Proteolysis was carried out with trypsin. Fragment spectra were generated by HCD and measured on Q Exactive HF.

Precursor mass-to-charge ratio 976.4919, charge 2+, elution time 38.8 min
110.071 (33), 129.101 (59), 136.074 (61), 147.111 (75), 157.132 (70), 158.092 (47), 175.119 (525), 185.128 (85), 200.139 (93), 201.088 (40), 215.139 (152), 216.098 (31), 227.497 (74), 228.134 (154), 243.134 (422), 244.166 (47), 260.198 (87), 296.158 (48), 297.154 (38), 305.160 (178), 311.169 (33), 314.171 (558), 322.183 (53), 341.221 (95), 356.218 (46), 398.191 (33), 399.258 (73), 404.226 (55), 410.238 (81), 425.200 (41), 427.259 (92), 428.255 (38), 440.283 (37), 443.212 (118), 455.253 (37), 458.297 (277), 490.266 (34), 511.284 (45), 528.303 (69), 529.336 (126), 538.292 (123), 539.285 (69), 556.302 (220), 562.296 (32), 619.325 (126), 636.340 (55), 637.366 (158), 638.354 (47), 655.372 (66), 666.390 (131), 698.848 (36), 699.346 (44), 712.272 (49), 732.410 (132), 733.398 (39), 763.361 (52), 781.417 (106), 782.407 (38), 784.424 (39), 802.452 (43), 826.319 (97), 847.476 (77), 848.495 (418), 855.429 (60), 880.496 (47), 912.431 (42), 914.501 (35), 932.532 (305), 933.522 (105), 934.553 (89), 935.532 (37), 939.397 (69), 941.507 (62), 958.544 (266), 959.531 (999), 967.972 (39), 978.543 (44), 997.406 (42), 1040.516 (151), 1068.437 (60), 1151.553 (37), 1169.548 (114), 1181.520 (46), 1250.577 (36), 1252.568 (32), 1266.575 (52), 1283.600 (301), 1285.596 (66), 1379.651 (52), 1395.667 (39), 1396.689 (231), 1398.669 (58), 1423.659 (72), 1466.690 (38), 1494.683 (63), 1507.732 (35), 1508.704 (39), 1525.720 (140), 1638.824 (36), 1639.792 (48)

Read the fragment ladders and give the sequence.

The 2+ precursor ion, m/z 976.4919, has neutral mass 1950.969 Da.

y series, reading in from the C-terminus, initial value water plus a proton (19.018):
y1 147.111: +128.093 = K
y2 260.198: +113.087 = L/I
y4 458.297: +198.099 = a gap that could be P + T
y5 529.336: +71.039 = A
y6 666.390: +137.054 = H
y7 781.417: +115.027 = D
y8 880.496: +99.079 = V
y9 1040.516: +160.020 = C(+57.02)
y10 1169.548: +129.032 = E
y11 1283.600: +114.052 = N
y12 1396.689: +113.089 = L/I
y13 1525.720: +129.031 = E
y14 1638.824: +113.104 = L/I
Intact peptide (MH+) less the final y ion: 313.15 = a gap, not read here

b ladder, starting at 1.007 for a proton, read from the N-terminus:
b2 243.134: +242.127 = a gap that could be E + L/I, or K + N
b3 314.171: +71.037 = A
b4 427.259: +113.088 = L/I
b5 556.302: +129.043 = E
b 1423.659: +867.357 = a gap, not read here
b 1494.683: +71.024 = A

These singly charged ions give only part of the sequence: {242.127}ALELNEC[Carbamidomethyl]VDHA{198.099}LK. Leu and Ile weigh the same, so both are written L.

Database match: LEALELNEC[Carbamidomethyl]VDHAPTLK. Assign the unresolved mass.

242.127: LE, 242.127 by calculation
198.099: PT, 198.100 by calculation
The whole peptide comes to 1950.972 Da, against 1950.969 measured.

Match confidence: near certain
Fragment annotation:
| m/z | ion |
|---|---|
| 110.07 | imm H |
| 129.10 | y1-H2O |
| 147.11 | y1 |
| 215.14 | a2 |
| 243.13 | b2 |
| 260.20 | y2 |
| 296.16 | b3-H2O |
| 314.17 | b3 |
| 356.22 | int(LEL) |
| 399.26 | a4 |
| 427.26 | b4 |
| 440.28 | y4-H2O |
| 443.21 | int(EALE) |
| 458.30 | y4 |
| 528.30 | a5 |
| 529.34 | y5 |
| 538.29 | b5-H2O |
| 556.30 | b5 |
| 666.39 | y6 |
| 698.85 | y12^2+ |
| 699.35 | y12^2+ isotope |
| 763.36 | y13^2+ |
| 781.42 | y7 |
| 855.43 | y15^2+ |
| 880.50 | y8 |
| 967.97 | p-NH3^2+ |
| 1040.52 | y9 |
| 1151.55 | y10-H2O |
| 1169.55 | y10 |
| 1266.58 | y11-NH3 |
| 1283.60 | y11 |
| 1379.65 | y12-NH3 |
| 1396.69 | y12 |
| 1423.66 | b12 |
| 1466.69 | a13 |
| 1494.68 | b13 |
| 1507.73 | y13-H2O |
| 1508.70 | y13-NH3 |
| 1525.72 | y13 |
| 1638.82 | y14 |